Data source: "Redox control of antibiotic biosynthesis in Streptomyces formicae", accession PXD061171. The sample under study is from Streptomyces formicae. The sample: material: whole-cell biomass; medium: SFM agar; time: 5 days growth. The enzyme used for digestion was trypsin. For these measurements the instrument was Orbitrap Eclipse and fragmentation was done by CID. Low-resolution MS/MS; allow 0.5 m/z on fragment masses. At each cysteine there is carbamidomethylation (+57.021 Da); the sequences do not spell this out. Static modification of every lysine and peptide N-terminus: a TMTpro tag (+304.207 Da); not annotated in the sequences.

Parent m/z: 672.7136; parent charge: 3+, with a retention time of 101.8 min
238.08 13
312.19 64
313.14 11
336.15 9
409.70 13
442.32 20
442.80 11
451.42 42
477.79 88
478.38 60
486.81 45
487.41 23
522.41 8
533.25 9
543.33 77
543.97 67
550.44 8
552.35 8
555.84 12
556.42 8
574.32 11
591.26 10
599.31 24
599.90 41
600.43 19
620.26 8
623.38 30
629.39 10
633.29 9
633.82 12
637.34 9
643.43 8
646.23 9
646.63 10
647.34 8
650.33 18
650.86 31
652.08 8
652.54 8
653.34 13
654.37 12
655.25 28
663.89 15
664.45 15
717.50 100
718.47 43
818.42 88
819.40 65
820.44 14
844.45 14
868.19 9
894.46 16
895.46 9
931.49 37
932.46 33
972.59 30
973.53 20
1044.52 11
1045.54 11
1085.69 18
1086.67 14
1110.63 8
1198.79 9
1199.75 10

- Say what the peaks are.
  717.50 (b4) | 477.79 (b7-H2O(2+)) | 818.42 (y6) | 543.33 (b8(2+)) | 312.19 (y2) | 486.81 (b7(2+)) | 718.47 (b4 iso1) | 451.42 (b6(2+)) | 599.90 (b9(2+)) | 931.49 (y7) | 972.59 (b7) | 973.53 (b7 iso1) | 1085.69 (b8) | 650.33 (y11(2+)) | 664.45 (b10-H2O(2+)) | 1086.67 (b8 iso1) | 653.34 (y5-H2O) | 409.70 (y6(2+)) | 1044.52 (y8) | 574.32 (y4) | 336.15 (y5(2+)) | 1198.79 (b9) | 533.25 (b2)

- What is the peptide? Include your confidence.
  {"IDLAPSALLFPFDHR": "secure"}

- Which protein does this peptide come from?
  Uncharacterized protein (KY5_5452c, A0A291QF90), residues 642 to 656.

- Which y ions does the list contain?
  y2, y4, y5, y6, y7, y8 and y11.

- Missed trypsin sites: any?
  No site was missed.